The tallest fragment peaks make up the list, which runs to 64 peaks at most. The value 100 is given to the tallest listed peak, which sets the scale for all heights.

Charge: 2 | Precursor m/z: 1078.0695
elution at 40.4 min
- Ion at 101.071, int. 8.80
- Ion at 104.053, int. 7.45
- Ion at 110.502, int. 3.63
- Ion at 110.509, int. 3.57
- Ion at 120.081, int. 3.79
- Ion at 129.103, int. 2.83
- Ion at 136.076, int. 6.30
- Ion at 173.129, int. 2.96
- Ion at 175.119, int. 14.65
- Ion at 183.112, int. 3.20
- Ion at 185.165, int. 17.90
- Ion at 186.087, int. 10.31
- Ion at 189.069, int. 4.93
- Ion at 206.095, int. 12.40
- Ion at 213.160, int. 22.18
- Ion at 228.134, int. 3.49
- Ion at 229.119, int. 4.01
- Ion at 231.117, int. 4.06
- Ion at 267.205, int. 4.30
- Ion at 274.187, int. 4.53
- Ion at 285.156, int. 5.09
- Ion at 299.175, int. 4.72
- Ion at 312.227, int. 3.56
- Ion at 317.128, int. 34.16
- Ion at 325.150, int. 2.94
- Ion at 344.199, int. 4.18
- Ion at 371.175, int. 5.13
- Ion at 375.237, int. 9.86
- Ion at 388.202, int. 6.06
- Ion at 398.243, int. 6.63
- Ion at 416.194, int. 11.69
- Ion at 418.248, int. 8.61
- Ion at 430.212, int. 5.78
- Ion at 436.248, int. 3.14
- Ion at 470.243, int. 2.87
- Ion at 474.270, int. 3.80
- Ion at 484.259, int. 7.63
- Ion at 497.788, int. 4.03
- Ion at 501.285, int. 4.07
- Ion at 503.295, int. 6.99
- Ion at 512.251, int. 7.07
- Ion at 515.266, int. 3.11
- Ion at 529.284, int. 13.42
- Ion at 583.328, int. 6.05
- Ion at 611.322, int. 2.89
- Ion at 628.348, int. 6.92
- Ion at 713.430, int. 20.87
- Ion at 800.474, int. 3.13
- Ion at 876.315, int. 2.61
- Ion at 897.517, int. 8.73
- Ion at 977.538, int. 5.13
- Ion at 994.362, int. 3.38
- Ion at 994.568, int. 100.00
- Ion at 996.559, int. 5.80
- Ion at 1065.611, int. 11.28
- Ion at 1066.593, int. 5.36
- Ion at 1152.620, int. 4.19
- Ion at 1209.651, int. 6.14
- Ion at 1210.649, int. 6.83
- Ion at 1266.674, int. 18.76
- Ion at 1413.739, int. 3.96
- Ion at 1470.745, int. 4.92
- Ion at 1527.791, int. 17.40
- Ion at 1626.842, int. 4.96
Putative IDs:
  LVMGQVGGFGGSAPPSPIQTVR, probability 99%
Calculated monoisotopic mass: 2154.1256 Da | Precursor mass error: -0.5 ppm | Explained intensity: 76% | Bond coverage: 18 of 21 | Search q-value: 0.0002 | Species: Salmo salar | Measured neutral mass: 2154.124 Da | Residues the ladder does not order: L1-V2, G4-Q5, P17-I18
Explained peaks: y(1) (175.119) | y(2) (274.187) | y(3) (375.237) | y(4) (503.295) | y(6) (713.430) | y(7) (800.474) | y(8) (897.517) | y(9) (994.568) | y(10) (1065.611) | y(11) (1152.620) | y(12) (1209.651) | y(13) (1266.674) | y(14) (1413.739) | y(15) (1470.745) | y(16) (1527.791) | y(17) (1626.842) | b(2) (213.160) | b(3) (344.199) | b(5) (529.284) | b(6) (628.348) | y(9)-NH3 (977.538) | b(5)-NH3 (512.251) | b(6)-NH3 (611.322) | a(2) (185.165) | a(5) (501.285) | int. GQ (186.087) | int. MG (189.069) | int. QV (228.134) | int. VM (231.117) | int. GQV (285.156) | int. MGQ (317.128) | int. VMGQ (416.194) | imm Q (101.071) | imm M (104.053) | imm F (120.081) | y(12) isotope (1210.649)

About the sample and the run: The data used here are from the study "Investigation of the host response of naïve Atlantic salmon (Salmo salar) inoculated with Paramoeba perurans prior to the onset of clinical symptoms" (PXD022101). This sample is of Salmo salar origin. Conditions of this sample: material: blood serum. Digestion was done with trypsin. Note that the data were acquired on Q Exactive with HCD fragmentation.